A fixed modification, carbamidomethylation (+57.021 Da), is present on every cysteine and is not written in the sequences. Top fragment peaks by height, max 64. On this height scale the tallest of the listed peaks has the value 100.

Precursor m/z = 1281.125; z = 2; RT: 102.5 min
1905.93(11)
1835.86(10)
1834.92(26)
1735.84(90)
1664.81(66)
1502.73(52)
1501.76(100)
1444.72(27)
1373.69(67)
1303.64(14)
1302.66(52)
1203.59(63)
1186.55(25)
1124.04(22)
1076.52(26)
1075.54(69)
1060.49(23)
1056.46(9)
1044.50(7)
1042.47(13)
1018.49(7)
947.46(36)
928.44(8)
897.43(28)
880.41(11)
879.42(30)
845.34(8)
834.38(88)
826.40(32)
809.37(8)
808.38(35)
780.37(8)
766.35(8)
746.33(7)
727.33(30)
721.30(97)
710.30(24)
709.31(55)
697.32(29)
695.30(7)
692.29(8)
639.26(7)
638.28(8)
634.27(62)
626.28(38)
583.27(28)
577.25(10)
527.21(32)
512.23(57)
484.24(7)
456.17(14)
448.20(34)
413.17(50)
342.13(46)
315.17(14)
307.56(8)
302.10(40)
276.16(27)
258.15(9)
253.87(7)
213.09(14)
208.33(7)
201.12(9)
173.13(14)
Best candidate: SINPDEAVAYGAAVQGAILSGEGN[+0.9840]EK (98%)
PTMs: deamidation on N24; Chemical formula: C109H173N29O42; Explained intensity: 82%; Backbone bonds with an ion: 20 of 25; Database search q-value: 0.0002
Fragment assignments: 276.16 = y2 +EK, 448.20 = y4 +GN[+0.9840], 577.25 = y5 +E, 634.27 = y6 +G, 721.30 = y7 +S, 834.38 = y8 +L, 947.46 = y9 +I, 1018.49 = y10 +A, 1075.54 = y11 +G, 1203.59 = y12 +Q, 1302.66 = y13 +V, 1373.69 = y14 +A, 1444.72 = y15 +A, 1501.76 = y16 +G, 1664.81 = y17 +Y, 1735.84 = y18 +A, 1834.92 = y19 +V, 1905.93 = y20 +A, 1124.04 = y23++ +PDE, 201.12 = b2 +SI, 315.17 = b3 +N, 727.33 = b7, 826.40 = b8 +V, 897.43 = b9 +A, 1060.49 = b10 +Y, 258.15 = y2-H2O, 1186.55 = y12-NH3, 638.28 = b6-H2O, 639.26 = b6-NH3, 709.31 = b7-H2O, 710.30 = b7-NH3, 808.38 = b8-H2O, 809.37 = b8-NH3, 879.42 = b9-H2O, 880.41 = b9-NH3, 1042.47 = b10-H2O, 173.13 = a2, 213.09 = internal PD, 342.13 = internal PDE, 413.17 = internal PDEA, 456.17 = internal NPDE, 512.23 = internal PDEAV, 583.27 = internal PDEAVA

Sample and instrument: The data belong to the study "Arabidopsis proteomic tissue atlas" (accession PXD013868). Taxonomy: Arabidopsis thaliana. Recorded for this sample: strain: Columbia-0; genotype: wild type. Enzymatic digestion was performed using trypsin. MS2 spectra: HCD, acquired on Q Exactive HF.